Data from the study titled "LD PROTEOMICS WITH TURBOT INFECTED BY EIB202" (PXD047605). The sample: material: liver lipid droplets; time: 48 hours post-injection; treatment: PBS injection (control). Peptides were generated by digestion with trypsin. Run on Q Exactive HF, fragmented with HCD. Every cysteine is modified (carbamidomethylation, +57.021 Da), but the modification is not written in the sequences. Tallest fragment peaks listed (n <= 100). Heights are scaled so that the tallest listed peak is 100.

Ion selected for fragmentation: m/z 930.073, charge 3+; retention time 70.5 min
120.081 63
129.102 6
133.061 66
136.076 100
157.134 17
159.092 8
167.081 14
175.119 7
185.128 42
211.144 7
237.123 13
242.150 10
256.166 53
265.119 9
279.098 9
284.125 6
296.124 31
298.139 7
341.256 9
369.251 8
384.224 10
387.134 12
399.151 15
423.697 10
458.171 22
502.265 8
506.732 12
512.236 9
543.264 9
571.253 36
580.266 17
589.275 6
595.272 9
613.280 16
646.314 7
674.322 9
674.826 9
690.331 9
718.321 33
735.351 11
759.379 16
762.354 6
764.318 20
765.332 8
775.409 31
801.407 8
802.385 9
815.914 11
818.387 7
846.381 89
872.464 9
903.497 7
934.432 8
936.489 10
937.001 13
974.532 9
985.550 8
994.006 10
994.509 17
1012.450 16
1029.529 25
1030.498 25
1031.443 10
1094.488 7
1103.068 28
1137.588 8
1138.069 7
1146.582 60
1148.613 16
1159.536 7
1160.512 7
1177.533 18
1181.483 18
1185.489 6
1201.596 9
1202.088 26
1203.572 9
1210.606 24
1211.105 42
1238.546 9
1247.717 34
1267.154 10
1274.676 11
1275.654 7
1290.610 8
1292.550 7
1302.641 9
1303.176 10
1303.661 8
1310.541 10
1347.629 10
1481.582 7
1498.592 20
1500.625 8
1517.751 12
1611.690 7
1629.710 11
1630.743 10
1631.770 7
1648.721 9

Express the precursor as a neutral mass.
Neutral mass = 3 × (m/z − 1.00728) = 2787.197 Da.

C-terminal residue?
N, asparagine.

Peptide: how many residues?
Residue count: 24.

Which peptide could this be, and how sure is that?
  CPEALFQPSFLGMESCGIHETTYN - 99%

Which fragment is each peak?
120.08 immonium F, 133.06 y1, 136.08 immonium Y, 279.10 y2-NH3, 296.12 y2, 298.14 PEA internal, 387.13 b3, 458.17 b4, 502.27 PSFLG internal, 571.25 b5, 690.33 a6, 718.32 b6, 764.32 y6, 818.39 a7, 846.38 b7, 934.43 y8, 1012.45 b9-H2O, 1159.54 b10-H2O, 1160.51 b10-NH3, 1177.53 b10, 1181.48 y10, 1238.55 b22-NH3(2+), 1290.61 b11, 1310.54 y11, 1347.63 b12, 1481.58 y13-NH3, 1498.59 y13, 1611.69 y14

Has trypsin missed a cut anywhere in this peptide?
None were missed.

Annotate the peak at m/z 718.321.
m/z 718.321 represents b6, namely the first 6 residues (CPEALF), charge 1+.